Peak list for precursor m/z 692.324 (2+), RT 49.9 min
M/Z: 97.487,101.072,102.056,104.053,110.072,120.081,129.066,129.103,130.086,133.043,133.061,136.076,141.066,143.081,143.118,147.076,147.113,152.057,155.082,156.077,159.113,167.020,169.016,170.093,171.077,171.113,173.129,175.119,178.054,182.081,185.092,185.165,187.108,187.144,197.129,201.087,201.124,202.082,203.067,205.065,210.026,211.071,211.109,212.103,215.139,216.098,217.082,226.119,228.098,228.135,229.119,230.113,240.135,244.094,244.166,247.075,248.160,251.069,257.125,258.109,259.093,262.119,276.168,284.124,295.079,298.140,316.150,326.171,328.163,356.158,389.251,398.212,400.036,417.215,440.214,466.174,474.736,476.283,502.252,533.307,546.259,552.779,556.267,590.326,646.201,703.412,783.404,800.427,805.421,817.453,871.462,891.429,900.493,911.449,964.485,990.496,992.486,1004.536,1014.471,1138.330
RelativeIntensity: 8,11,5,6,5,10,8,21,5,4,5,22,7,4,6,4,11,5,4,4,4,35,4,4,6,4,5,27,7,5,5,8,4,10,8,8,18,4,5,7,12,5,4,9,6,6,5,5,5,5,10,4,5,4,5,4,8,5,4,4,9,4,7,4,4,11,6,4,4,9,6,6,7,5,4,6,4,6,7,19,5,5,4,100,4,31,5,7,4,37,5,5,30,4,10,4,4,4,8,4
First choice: AGSGM(ox)M(ox)NLGGSLTR
Confidence in the match: 0.99
Mods: oxidation on M5 and oxidation on M6
Formula: C53H94N18O21S2
Explained intensity: 39%
Backbone bonds with an ion: 12 of 13
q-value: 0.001
Residues whose order the peaks leave open: A1-G2
Peak assignments: 590.33: y6; 817.45: y8; 703.41: y7; 900.49: y9-CH4SO; 175.12: y1; 533.31: y5; 101.07: a2; 964.49: y9; 356.16: b5-CH4SO; 129.07: b2; 276.17: y2; 800.43: y8-NH3; 104.05: imm M; 389.25: y3; 216.10: b3; 476.28: y4; 228.14: int. LGG; 556.27: y10++; 202.08: int. GSG

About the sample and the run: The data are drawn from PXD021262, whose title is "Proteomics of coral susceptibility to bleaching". The sample: organism: Montipora capitata; material: coral tissue and skeletal matrix. Peptides were generated by digestion with trypsin. Instrument: Q Exactive; fragmentation: HCD.